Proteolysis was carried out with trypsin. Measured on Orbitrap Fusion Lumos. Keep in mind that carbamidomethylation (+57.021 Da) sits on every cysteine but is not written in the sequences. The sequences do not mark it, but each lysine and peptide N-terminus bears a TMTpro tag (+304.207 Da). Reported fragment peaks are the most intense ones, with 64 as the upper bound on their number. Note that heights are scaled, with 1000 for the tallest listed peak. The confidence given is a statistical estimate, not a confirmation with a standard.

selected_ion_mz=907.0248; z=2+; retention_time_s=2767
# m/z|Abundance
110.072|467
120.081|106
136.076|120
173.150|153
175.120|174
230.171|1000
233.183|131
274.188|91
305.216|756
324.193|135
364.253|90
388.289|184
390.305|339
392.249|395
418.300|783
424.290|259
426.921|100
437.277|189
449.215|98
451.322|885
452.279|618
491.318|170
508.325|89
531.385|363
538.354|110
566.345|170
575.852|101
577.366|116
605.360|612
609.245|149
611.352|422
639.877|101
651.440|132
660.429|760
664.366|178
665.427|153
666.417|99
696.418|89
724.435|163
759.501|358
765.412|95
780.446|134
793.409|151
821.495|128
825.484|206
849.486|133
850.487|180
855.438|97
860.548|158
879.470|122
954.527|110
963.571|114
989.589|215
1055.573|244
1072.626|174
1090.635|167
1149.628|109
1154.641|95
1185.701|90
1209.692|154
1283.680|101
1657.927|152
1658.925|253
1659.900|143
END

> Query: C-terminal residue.
The residue is lysine (K).

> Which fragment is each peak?
y1 +K 451.322
y2 +D 566.345
y4 +DV 780.446
b1 +S 392.249
b2 +V 491.318
b3 +N 605.360
b5 +PF 849.486
a1 364.253
a3 577.366
imm. F 120.081
whole tag 305.216

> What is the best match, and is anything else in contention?
SVNPFLADVDK
Confidence: 99%

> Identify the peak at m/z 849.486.
Assignment for m/z 849.486: b5, i.e. the first 5 residues (SVNPF), charge 1+.

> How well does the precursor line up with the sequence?
m/z calculated: 907.0212. Resulting error: +4.0 ppm.